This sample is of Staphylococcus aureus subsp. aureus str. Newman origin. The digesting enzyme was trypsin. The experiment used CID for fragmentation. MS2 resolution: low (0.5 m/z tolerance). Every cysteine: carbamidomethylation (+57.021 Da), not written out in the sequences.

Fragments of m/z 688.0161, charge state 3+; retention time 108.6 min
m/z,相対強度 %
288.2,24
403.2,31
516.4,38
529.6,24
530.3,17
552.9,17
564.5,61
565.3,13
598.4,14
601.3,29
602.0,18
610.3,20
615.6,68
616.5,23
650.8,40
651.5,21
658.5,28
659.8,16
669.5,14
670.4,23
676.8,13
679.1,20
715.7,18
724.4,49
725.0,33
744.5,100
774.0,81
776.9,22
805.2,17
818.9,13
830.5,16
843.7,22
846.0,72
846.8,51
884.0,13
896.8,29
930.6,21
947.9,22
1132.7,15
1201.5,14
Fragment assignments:
288.2,y2
403.2,y3
516.4,y4
598.4,y5-NH3
601.3,b11-H2O 2+
610.3,b11 2+
615.6,y5
616.5,y5 M+1
650.8,b12-H2O 2+
659.8,b12 2+
669.5,b6
715.7,b13-H2O 2+
724.4,b13 2+
744.5,y6
774.0,b14 2+
830.5,b15 2+
843.7,y7
930.6,y8
947.9,y16 2+
1132.7,b10
Assignment: (+26)-AAEELEKDGYSVEVIDLR (60%) / another sequence or form (40%)
Observed mass: 2061.026 Da